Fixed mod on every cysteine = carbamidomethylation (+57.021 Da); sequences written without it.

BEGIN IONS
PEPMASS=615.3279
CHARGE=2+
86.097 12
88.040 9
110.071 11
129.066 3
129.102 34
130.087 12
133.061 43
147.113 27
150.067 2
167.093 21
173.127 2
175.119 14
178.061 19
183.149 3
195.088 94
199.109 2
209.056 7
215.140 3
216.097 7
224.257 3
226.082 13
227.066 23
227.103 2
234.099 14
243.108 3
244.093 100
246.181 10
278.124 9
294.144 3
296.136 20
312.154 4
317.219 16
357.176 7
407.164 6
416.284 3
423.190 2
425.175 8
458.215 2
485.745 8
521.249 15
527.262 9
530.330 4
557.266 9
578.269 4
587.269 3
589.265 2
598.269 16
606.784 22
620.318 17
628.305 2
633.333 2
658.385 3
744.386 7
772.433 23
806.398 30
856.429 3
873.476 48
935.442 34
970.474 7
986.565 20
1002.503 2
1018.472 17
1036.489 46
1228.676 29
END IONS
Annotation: 86.097 is imm L/I | 88.040 is a1+ | 129.102 is y1-H2O+ | 130.087 is y1-NH3+ | 147.113 is y1+ | 216.097 is a2+ | 226.082 is b2-H2O+ | 227.066 is b2-NH3+ | 244.093 is b2+ | 246.181 is y2+ | 317.219 is y3+ | 357.176 is b3+ | 416.284 is y4+ | 530.330 is y5+ | 658.385 is y6+ | 772.433 is y7+ | 873.476 is y8+ | 986.565 is y9+
Peptide: DQLTNQNVAVK
Estimated confidence: 99%
Other contenders: none
Modified residues: none
Elemental formula: C51H88N16O19
Matched intensity: 39%
Bond coverage: 9 of 10
Neutral mass: 1228.641 Da

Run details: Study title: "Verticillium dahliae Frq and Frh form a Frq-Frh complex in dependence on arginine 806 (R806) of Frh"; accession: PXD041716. Sampled organism(s): Verticillium dahliae JR2. The study tests whether the clock proteins Frq and Frh of the plant pathogenic fungus Verticillium dahliae form a complex, and whether this depends on arginine 806 of Frh. GFP pull-downs from strains expressing Frh-GFP or Frh(R806H)-GFP were compared with a wild-type control carrying free GFP, in three biological replicates. Sample details: strain: JR2; material: mycelium; medium: simulated xylem medium; time: 2 days; extract: GFP pull-down eluate. Protease for the digest: trypsin. Which instrument? Q Exactive HF. The software merged each recognised isotope cluster into one peak at charge 1.